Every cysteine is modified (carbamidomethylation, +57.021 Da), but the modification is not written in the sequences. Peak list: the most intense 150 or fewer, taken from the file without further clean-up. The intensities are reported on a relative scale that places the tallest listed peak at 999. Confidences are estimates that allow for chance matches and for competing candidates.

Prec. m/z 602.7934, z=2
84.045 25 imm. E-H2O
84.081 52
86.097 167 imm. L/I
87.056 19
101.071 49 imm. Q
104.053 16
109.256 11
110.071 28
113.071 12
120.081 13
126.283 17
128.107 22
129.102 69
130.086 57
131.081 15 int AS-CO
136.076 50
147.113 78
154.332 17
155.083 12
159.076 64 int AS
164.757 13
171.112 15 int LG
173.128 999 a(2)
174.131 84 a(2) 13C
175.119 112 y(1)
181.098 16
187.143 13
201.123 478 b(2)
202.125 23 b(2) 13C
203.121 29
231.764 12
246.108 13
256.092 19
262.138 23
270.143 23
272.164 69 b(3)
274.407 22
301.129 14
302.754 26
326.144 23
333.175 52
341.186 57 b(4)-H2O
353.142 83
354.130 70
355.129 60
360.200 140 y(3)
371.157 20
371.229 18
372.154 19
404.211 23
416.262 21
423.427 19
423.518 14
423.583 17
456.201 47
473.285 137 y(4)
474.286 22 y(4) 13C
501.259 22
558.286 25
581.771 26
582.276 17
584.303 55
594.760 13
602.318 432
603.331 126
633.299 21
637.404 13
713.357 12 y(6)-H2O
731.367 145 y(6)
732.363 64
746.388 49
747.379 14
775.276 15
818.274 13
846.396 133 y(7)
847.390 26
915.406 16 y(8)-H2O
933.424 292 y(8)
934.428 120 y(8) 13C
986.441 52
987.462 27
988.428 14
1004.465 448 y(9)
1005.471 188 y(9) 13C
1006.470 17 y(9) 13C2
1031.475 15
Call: SLASDEELGQR, confident, 99%
Molecular formula: C48H81N15O21
Calculated mass: 1203.5731 Da
Share of listed intensity explained: 63%
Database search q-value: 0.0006
Protein match: IP11925p (CT33083, Q9VBT8)
Protein positions: 218-228
Order not fixed by the main ion series: S1-L2, G9-Q10

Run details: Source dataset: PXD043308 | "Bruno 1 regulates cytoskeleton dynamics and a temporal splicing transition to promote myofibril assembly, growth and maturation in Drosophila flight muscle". Species sampled: Drosophila melanogaster. Recorded for this sample: material: flight muscle. The sample was digested using trypsin. Spectra from Q Exactive HF, fragmentation method HCD.